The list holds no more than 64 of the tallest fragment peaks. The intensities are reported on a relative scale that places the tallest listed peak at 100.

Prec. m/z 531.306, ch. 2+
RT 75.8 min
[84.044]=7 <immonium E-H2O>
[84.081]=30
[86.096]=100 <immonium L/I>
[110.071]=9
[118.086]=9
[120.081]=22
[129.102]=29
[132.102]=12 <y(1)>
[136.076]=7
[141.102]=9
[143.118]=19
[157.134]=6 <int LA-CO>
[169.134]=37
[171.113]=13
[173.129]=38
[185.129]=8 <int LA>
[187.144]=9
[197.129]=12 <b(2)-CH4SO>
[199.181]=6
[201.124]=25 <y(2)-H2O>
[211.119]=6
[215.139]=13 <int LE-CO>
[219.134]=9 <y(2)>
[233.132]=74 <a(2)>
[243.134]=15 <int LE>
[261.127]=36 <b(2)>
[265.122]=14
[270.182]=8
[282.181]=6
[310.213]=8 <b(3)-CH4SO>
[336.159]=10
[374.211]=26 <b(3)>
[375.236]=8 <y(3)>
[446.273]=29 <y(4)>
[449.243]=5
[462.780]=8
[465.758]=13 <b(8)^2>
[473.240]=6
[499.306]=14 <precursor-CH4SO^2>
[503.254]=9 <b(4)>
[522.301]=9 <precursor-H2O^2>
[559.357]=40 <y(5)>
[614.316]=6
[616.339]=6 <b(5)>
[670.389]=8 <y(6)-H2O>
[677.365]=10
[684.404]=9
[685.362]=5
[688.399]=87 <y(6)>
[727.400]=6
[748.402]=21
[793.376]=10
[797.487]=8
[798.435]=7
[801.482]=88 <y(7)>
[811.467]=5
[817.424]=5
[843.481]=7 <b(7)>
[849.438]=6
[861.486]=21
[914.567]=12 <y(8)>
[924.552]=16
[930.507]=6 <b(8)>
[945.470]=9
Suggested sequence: M(ox)LLELARSL - secure
Modifications: oxidation on M1
Calculated monoisotopic mass: 1060.5951 Da
Explained intensity: 61%
Cleavages seen: 8 of 8
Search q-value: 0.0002
Species: Homo sapiens
Measured neutral mass: 1060.597 Da
Probably co-isolated: GLVTNEIAM(ox)V, 2+, precursor 531.78. Ions: y(1) 118.086, b(2) 171.113, y(2) 265.122, b(3) 270.182, y(3) 336.159, y(4) 449.243, b(6) 614.316, b(7) 727.400, y(7) 793.376, b(8) 798.435, b(9) 945.470

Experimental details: Species: Homo sapiens. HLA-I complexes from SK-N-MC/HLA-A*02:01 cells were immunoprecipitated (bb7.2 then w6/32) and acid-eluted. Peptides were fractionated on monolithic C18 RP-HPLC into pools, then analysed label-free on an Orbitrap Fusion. Recorded for this sample: run type: fraction series; strain: SK-N-MC expressing HLA-A*02:01; material: cells; health: Ewing sarcoma; treatment: interferon gamma; dose: 100 IU/mL; time: 24 h; extract: HLA class I peptides (bb7.2 immunoprecipitation); fraction: 4. The peptides were not produced by a protease digestion step. MS/MS on Orbitrap Fusion, fragmentation by HCD.